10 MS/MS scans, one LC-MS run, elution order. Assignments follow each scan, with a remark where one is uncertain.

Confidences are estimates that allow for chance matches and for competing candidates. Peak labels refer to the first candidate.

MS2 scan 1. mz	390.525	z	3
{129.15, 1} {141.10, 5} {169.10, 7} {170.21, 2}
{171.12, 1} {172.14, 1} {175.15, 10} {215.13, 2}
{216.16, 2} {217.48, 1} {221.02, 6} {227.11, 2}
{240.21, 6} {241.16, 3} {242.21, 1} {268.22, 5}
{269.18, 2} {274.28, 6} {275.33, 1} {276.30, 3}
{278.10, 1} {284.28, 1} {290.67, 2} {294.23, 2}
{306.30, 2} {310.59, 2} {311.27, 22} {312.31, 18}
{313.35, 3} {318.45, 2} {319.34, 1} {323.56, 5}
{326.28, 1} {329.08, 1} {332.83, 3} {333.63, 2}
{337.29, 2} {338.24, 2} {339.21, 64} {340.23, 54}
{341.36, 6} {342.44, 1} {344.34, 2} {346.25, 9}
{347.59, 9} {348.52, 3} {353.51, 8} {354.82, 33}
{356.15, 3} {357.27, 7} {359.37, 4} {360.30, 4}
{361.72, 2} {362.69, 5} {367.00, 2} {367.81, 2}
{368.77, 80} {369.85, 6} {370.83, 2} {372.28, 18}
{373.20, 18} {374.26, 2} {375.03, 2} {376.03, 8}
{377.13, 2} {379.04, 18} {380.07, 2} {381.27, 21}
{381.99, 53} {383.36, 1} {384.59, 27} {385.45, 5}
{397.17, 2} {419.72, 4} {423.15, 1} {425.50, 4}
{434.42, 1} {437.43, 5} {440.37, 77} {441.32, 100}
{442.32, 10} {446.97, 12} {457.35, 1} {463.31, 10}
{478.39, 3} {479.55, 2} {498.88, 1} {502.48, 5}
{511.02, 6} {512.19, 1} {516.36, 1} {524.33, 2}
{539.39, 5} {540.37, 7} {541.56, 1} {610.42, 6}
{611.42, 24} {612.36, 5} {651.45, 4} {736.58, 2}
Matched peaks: y1 +R = 175.15, y2 +V = 274.28, y4 +SY = 524.33, y6^2+ +PD = 368.77, y7^2+ +R = 446.97, y5-H2O^2+ = 311.27
Hits: {"M(+15.99)QRPDSYVR at M+2": "55%"}

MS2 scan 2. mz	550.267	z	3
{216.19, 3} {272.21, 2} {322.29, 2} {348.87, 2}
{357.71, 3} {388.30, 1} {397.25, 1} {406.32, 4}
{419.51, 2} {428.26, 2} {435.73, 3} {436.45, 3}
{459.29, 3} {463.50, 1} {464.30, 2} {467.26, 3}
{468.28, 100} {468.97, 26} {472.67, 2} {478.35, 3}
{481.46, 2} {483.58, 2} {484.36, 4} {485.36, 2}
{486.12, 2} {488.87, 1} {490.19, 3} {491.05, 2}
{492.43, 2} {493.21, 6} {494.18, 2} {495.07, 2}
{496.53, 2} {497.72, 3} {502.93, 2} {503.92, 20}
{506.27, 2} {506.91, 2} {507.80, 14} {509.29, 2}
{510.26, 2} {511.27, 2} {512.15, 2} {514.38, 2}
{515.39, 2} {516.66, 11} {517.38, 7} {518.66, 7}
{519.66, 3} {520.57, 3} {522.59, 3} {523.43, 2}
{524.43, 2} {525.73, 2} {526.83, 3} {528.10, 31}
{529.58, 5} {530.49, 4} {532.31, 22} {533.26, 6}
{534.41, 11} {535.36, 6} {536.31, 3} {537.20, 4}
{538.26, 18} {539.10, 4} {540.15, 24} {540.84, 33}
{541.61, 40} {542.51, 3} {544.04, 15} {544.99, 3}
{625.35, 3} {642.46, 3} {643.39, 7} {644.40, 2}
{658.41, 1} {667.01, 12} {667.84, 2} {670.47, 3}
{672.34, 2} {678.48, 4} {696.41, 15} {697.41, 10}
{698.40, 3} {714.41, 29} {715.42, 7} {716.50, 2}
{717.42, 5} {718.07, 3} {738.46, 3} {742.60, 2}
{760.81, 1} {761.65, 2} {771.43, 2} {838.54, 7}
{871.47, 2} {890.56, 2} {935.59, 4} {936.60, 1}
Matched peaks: y11^2+ = 538.26, b2 +NT = 216.19, b5 +TPT = 515.39, b7 +GA = 643.39, b8 +A = 714.41, b8-H2O = 696.41, b7 iso1 = 644.40, b8 iso1 = 715.42
Hits: {"NTTPTGAAPPAGM(+15.99)TSTR at M+2": "70%"}

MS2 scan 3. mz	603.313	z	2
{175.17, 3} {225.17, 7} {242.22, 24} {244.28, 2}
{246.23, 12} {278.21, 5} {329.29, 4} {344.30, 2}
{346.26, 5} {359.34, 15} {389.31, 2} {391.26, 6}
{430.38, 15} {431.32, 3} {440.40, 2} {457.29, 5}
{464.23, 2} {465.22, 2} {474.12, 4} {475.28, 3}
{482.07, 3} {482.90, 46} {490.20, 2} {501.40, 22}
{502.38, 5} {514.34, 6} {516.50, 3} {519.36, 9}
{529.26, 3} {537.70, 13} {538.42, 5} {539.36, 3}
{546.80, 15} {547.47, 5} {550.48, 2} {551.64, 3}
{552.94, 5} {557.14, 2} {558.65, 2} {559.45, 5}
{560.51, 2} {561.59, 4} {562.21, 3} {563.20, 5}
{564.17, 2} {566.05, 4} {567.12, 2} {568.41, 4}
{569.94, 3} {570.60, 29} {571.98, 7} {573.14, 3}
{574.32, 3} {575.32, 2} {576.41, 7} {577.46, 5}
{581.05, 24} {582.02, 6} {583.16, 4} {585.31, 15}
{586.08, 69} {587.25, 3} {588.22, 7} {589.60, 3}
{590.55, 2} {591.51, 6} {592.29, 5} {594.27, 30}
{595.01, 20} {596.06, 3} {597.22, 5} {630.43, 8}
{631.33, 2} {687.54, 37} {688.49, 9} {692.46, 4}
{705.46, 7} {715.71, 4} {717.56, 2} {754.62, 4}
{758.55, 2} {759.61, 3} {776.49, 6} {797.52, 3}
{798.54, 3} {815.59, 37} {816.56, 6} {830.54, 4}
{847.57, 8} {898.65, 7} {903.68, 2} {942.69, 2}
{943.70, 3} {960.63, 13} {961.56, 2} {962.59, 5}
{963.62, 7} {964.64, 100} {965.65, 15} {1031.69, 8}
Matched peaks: y1 +R = 175.17, y2 +A = 246.23, y3 +L = 359.34, y4 +A = 430.38, y5 +A = 501.40, y6 +E = 630.43, y7 +G = 687.54, y8 +Q = 815.59, y9 +M(+15.99) = 962.59, b2 +LQ = 242.22, b3 +M(+15.99) = 389.31, b5 +QG = 574.32, y8-H2O = 797.52, y8-NH3 = 798.54, b2-NH3 = 225.17, precursor-NH3^2+ = 594.27, y4 iso1 = 431.32, y5 iso1 = 502.38, y6 iso1 = 631.33, y7 iso1 = 688.49, y8 iso1 = 816.56
Hits: {"LQM(+15.99)QGEAALAR at M+2": "50%", "LQM(+15.99)QGEAAIAR at M+2": "50%"}

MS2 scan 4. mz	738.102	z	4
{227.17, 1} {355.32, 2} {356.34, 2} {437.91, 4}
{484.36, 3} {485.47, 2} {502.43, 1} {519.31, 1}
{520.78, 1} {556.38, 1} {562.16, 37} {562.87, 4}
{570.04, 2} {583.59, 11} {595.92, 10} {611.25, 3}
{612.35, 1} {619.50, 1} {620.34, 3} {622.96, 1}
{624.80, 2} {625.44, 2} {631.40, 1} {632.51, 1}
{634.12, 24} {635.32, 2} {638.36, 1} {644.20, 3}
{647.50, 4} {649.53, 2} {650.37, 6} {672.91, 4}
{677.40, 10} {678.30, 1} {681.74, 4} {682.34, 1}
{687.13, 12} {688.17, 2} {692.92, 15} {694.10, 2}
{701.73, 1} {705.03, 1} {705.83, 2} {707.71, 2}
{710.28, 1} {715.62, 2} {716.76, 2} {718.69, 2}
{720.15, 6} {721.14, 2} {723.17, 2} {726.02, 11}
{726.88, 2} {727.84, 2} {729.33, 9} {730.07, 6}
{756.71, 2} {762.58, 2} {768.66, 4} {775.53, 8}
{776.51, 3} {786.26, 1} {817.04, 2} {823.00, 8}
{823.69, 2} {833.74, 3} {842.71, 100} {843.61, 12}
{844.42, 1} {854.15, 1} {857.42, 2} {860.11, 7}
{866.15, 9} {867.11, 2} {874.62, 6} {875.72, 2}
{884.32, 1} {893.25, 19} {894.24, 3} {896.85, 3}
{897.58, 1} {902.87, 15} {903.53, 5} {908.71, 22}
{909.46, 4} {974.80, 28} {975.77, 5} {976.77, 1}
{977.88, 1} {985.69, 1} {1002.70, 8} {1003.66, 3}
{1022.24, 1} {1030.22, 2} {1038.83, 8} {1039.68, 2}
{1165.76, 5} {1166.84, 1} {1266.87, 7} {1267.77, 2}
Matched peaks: y14^2+ = 730.07, y16^2+ +PQ = 842.71, y16^3+ = 562.16, y17^2+ +T = 893.25, y17^3+ = 595.92, y18^2+ +Y = 974.80, y19^2+ +Q = 1038.83, y20^3+ +V = 726.02, y23^3+ +EYQ = 866.15, y24^3+ +Q = 908.71, b5 = 647.50, b6 +Q = 775.53, b7 +V = 874.62, b8 +Q = 1002.70, b9 +Y = 1165.76, b9^2+ = 583.59, b10 +T = 1266.87, b10^2+ = 634.12, y19-H2O^3+ or y19-NH3^3+ = 687.13, y24-H2O^3+ or y24-NH3^3+ = 902.87, b6 iso1 = 776.51, b7 iso1 = 875.72, b8 iso1 = 1003.66, b9 iso1 = 1166.84, b10 iso1 = 1267.77
Hits: {"ILQEYQVQYTPQGDSDDGKGN(+0.98)QTVHK": "85%", "ILQEYQVQYTPQGDSDDGKGNQ(+0.98)TVHK": "5%"}
Molecular formula: C126H193N35O47 | Bonds covered: 9 of 25

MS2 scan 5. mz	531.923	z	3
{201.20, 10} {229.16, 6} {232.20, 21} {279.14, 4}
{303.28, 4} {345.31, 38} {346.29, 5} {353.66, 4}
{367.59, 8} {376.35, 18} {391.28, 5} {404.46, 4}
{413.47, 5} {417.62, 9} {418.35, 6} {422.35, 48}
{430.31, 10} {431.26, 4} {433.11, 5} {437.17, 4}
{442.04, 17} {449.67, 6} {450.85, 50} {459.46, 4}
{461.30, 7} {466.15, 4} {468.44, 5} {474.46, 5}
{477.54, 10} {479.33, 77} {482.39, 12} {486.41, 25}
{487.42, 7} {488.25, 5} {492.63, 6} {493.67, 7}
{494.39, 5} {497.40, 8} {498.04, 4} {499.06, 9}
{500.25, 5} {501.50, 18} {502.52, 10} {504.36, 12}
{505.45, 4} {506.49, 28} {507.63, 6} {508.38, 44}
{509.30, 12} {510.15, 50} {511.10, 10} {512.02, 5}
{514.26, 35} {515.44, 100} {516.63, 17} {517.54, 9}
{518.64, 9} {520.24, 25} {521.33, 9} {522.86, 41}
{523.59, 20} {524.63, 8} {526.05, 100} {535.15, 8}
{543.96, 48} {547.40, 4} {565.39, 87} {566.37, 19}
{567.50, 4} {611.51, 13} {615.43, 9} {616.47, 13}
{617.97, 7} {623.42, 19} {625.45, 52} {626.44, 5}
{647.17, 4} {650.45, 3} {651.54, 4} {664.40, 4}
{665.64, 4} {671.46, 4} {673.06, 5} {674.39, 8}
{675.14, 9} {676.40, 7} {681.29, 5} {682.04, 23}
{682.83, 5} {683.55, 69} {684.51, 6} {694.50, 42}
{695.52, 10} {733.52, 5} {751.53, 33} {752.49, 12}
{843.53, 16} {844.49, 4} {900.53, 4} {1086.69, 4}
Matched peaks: y2 +GR = 232.20, y3 +L = 345.31, y4 +Y = 508.38, y5 +G = 565.39, y6 +E = 694.50, y9^2+ +VQM(+15.99) = 535.15, b2 +DL = 229.16, b6 = 623.42, b7 +Q = 751.53, b7^2+ = 376.35, b9^2+ +M(+15.99)E = 514.26, y5-H2O = 547.40, y6-H2O = 676.40, b11-H2O^2+ = 615.43, a2 = 201.20, y4 iso1 = 509.30, y5 iso1 = 566.37, y6 iso1 = 695.52, b7 iso1 = 752.49
Hits: {"DLGHTVQM(+15.99)EGYLGR at M+2": "99%"}
Molecular formula: C67H106N20O23S | Bonds covered: 9 of 13

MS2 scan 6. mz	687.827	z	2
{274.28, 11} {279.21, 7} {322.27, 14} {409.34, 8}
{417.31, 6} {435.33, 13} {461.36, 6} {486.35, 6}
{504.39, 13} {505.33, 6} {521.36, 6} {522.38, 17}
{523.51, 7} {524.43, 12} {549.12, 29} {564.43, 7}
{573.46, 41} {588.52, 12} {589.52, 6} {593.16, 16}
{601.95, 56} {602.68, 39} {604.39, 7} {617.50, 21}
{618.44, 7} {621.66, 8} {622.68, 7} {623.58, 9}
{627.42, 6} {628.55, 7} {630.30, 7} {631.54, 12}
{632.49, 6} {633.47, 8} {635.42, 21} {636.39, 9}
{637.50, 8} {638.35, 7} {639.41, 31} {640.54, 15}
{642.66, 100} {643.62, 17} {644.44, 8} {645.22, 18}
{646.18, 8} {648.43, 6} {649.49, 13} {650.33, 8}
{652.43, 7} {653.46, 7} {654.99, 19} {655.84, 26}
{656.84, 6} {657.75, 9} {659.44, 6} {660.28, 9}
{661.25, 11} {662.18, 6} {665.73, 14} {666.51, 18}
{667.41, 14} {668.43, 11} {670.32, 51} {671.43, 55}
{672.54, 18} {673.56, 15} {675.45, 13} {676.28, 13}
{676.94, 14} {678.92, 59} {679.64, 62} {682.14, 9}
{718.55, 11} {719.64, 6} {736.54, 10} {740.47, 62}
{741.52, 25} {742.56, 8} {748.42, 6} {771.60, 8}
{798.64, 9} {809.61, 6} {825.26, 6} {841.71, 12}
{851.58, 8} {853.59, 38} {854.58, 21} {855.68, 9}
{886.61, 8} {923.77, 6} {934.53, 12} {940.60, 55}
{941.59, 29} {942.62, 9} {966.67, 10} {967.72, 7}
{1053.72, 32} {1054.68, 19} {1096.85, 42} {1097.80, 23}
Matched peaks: y2 +FR = 322.27, y3 +S = 409.34, y4 +D = 524.43, y5 +D = 639.41, y6 +T = 740.47, y7 +L = 853.59, y8 +S = 940.60, y9 +L = 1053.72, b6 = 633.47, y5 iso1 = 640.54, y6 iso1 = 741.52, y7 iso1 = 854.58, y8 iso1 = 941.59, y9 iso1 = 1054.68
Hits: {"TAM(+15.99)LSLTDDSFR at M+2": "90%"}
Molecular formula: C57H93N15O22S | Bonds covered: 8 of 11

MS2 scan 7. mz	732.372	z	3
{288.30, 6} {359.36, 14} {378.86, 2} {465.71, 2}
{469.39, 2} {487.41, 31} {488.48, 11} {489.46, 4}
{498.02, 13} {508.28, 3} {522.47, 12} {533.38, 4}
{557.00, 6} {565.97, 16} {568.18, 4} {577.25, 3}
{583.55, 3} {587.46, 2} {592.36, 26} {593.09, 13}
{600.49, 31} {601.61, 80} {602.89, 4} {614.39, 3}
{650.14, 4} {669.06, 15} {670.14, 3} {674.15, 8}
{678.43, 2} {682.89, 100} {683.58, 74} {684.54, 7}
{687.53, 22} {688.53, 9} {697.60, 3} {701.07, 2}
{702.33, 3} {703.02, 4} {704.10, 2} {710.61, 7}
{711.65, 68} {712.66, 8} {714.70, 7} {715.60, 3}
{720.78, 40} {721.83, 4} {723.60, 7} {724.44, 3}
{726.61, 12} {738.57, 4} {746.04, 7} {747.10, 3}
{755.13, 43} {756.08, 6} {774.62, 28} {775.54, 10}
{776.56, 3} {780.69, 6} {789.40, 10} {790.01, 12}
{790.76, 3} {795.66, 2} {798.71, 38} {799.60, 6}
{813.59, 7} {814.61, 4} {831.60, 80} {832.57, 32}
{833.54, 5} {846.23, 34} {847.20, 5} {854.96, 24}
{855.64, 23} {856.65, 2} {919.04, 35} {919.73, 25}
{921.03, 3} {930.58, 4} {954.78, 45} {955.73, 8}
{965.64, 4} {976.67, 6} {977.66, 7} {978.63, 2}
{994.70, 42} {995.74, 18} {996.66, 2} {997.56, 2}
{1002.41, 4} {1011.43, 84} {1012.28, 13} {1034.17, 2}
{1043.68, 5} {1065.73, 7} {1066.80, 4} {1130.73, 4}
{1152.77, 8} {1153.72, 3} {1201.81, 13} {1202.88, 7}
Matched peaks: none made
Hits: no peptide assigned

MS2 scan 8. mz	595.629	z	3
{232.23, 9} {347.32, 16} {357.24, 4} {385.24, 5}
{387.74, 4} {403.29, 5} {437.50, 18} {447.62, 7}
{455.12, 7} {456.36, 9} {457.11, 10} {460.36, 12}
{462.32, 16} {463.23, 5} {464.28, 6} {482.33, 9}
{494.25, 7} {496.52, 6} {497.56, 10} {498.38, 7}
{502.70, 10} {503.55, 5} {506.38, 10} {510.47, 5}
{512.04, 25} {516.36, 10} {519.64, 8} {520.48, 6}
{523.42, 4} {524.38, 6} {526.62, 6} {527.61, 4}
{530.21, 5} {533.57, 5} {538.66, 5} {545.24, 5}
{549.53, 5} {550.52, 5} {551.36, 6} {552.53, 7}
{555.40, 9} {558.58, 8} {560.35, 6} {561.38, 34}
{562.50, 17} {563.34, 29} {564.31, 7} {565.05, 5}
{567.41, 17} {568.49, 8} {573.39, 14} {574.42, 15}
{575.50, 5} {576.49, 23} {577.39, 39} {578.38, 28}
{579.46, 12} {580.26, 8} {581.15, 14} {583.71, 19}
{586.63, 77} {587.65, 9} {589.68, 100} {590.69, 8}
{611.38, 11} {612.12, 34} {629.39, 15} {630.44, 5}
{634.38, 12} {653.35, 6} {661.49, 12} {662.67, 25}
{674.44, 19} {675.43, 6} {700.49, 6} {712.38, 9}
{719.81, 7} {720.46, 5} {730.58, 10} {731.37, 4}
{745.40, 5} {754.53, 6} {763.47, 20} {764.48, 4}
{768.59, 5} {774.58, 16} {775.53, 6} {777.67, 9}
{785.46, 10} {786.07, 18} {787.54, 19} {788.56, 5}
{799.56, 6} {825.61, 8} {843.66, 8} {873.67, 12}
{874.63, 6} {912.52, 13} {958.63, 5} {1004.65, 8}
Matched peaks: y2 +GR = 232.23, y3 +D = 347.32, y4 +D = 462.32, y5 +T = 563.34, y6 +A = 634.38, y7 +E = 763.47, y10^2+ +LVM(+15.99) = 561.38, b6 = 774.58, b7 +V = 873.67, b7^2+ = 437.50, b5 or b11^2+ = 661.49, y4 iso1 = 463.23, y5 iso1 = 564.31, y7 iso1 = 764.48, b6 iso1 = 775.53, b7 iso1 = 874.63
Hits: {"RDYLLLVM(+15.99)EATDDGR at M+2": "99%"}
Molecular formula: C75H123N21O27S | Bonds covered: 9 of 14

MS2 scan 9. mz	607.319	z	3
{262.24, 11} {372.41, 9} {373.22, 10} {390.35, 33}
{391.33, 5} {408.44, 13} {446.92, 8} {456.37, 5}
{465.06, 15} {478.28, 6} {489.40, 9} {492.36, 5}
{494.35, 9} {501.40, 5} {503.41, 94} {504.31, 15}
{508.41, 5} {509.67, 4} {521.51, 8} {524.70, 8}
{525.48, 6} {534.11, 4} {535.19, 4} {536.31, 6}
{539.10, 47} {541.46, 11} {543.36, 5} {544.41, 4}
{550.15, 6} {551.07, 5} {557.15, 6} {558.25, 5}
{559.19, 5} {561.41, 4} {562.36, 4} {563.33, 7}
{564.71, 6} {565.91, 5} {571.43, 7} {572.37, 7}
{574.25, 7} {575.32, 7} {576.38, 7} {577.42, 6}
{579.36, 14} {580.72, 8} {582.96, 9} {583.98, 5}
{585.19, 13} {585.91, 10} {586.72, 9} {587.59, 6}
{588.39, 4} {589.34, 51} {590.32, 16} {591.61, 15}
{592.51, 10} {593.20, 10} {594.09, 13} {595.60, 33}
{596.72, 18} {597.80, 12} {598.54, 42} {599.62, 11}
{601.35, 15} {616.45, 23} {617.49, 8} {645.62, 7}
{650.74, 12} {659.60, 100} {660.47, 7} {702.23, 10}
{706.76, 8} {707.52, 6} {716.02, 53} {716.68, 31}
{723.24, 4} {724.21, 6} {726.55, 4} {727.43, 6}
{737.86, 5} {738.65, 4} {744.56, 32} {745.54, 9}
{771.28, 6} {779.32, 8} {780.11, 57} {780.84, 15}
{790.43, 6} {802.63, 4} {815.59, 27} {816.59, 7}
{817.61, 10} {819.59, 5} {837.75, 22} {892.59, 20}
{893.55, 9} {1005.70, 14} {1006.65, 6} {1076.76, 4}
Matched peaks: y2 +DK = 262.24, y3 +Q = 390.35, y4 +I = 503.41, y5 +L = 616.45, y6 +Q = 744.56, y7 +A = 815.59, y7^2+ = 408.44, y8^2+ +L = 465.06, y9^2+ +L = 521.51, y10^2+ +A = 557.15, y14^2+ = 817.61, b4 = 478.28, b8 = 892.59, b8^2+ = 446.92, b9 +L = 1005.70, b10 +A = 1076.76, b10^2+ = 539.10, b12^2+ +QL = 659.60, b13^2+ +I = 716.02, b14^2+ +Q = 780.11, b15^2+ +D = 837.75, y6-H2O = 726.55, b9-H2O^2+ = 494.35, b11-H2O^2+ = 594.09, y3 iso1 = 391.33, y4 iso1 = 504.31, y5 iso1 = 617.49, y6 iso1 = 745.54, y7 iso1 = 816.59, b8 iso1 = 893.55, b9 iso1 = 1006.65
Hits: {"GEYKDN(+0.98)ALLAQLIQDK": "90%"}
Molecular formula: C80H130N20O28 | Bonds covered: 12 of 15

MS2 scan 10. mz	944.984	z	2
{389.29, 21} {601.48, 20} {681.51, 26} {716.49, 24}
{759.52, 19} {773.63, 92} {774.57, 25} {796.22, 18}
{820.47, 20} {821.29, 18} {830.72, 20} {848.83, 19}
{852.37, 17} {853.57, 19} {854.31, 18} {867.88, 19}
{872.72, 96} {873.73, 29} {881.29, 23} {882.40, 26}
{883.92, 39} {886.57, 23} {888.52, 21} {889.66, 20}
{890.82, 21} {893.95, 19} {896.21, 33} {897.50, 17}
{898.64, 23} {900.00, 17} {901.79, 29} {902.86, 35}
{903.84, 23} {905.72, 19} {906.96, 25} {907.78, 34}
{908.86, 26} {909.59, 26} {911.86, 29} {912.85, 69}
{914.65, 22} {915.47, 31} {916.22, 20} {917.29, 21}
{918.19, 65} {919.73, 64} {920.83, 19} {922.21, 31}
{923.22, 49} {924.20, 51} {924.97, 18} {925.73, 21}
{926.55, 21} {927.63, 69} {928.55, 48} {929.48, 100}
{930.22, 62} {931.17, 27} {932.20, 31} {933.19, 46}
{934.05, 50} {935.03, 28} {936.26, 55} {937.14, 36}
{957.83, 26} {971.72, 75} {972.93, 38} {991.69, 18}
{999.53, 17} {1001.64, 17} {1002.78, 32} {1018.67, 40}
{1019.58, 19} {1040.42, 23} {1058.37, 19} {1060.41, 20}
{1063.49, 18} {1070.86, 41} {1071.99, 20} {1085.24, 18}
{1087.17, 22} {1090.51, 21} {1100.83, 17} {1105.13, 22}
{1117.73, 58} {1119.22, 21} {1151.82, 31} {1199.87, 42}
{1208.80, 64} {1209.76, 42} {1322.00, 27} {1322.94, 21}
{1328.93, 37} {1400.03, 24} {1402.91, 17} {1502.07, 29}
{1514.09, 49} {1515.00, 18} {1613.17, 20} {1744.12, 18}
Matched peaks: y3 +EIK = 389.29, y5 +LV = 601.48, y6 +D = 716.49, y7 +G = 773.63, y8 +V = 872.72, y9 +V = 971.72, y10 +V = 1070.86, y11 +E = 1199.87, y12 +E = 1328.93, y13 +A = 1400.03, y14 +N(+0.98) = 1515.00, b9-H2O = 999.53, precursor-H2O^2+ = 936.26, y7 iso1 = 774.57, y8 iso1 = 873.73, y10 iso1 = 1071.99
Hits: {"M(+15.99)QVN(+0.98)AEEVVVGDLVEIK": "65%", "M(+15.99)Q(+0.98)VNAEEVVVGDLVEIK": "25%"}

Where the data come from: This sample is of Mus musculus origin. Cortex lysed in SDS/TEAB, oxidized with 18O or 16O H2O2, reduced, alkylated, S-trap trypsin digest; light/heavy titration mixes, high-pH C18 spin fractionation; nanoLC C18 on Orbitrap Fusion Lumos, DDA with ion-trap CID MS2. Enzymatic digestion was performed using trypsin. Instrument: Orbitrap Fusion Lumos (fragmentation by CID). Fragment m/z values are accurate only to about 0.5.